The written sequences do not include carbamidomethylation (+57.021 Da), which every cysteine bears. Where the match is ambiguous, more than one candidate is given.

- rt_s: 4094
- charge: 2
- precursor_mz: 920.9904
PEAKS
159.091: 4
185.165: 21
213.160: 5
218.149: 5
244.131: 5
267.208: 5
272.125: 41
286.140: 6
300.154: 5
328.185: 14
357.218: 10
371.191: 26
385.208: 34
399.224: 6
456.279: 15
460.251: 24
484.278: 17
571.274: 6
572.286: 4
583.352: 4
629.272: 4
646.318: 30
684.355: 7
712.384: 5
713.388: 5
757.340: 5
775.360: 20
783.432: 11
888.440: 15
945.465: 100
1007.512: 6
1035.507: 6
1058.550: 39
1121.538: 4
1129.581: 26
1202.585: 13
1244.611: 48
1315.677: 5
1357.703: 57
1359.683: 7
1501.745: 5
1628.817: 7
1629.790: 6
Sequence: VLDGVLDAIGLEGEGNAAK
ID confidence: confident, 99%
Not ruled out: none
Theoretical neutral mass: 1839.9578 Da | Error: +4.6 ppm | Cleavages seen: 13 of 18 | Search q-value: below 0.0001 | Organism: Brucella abortus | Precursor neutral mass: 1839.966 Da
Fragment assignments:
185.17  a2
213.16  b2
218.15  y2
272.13  int DGV
286.14  int LDG
300.15  int LDA
328.19  b3
385.21  b4
399.22  int VLDA
456.28  a5
460.25  y5
484.28  b5
571.27  y6-H2O
646.32  y7
712.38  b7
757.34  y8-H2O
775.36  y8
783.43  b8
888.44  y9
945.47  y10
1058.55  y11
1129.58  y12
1244.61  y13
1357.70  y14
1628.82  y17

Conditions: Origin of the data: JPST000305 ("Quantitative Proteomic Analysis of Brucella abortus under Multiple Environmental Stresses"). The biological source of the sample is Brucella abortus. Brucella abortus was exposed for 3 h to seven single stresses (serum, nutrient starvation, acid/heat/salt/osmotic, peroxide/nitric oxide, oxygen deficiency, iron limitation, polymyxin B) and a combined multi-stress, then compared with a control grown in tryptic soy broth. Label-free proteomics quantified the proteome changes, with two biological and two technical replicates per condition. Sample details: strain: 104-M; material: cells. Proteins were proteolysed with trypsin. The instrument was Q Exactive.